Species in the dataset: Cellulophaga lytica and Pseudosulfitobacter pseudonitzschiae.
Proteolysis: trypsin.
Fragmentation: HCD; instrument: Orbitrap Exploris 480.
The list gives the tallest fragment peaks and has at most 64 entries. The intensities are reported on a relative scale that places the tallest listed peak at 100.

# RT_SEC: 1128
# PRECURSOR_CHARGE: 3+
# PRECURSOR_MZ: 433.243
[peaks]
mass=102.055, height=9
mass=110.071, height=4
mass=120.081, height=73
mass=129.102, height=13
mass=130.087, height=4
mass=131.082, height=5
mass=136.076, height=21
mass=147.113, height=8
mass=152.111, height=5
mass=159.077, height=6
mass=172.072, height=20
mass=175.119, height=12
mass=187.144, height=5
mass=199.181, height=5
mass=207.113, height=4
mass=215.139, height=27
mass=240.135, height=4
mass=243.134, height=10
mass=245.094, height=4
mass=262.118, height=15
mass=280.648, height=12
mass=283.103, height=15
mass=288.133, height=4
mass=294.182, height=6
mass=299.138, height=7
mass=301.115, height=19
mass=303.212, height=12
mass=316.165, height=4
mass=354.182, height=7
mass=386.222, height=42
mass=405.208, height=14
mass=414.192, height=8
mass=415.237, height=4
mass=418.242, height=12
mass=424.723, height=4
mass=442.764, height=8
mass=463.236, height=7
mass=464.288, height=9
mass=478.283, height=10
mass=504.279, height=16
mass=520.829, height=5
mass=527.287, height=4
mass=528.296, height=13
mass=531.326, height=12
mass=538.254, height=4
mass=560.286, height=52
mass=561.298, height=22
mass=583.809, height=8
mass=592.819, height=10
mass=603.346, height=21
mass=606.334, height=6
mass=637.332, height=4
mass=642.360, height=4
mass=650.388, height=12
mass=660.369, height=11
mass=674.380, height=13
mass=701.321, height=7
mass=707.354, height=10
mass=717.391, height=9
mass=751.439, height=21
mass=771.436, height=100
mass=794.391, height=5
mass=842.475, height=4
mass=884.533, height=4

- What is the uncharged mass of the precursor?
  1296.707 Da = 3 × (m/z − 1.00728).

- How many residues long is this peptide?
  11 residues in total.

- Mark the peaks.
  {"175.119": "y1 +R", "303.212": "y2 +K", "152.111": "y2^2+", "561.298": "y4 +EE", "674.380": "y5 +L", "771.436": "y6 +P", "386.222": "y6^2+", "884.533": "y7 +L", "442.764": "y7^2+", "528.296": "y9^2+ +GN", "592.819": "y10^2+ +E", "243.134": "b2 +IE", "414.192": "b4 +GN", "527.287": "b5 +L", "415.237": "y3-NH3", "583.809": "y10-H2O^2+", "606.334": "b6-H2O", "215.139": "a2", "283.103": "int EGN-H2O", "301.115": "int EGN", "102.055": "Imm-E"}

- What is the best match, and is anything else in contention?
  IEGNLPLEEKR
Chance of being right: 0.99
Likely also present: ASFPGMQK/2 at m/z 433.22, with y1 147.113, b2 159.077, y4 463.236, y5 560.286, y6 707.354, y7 794.391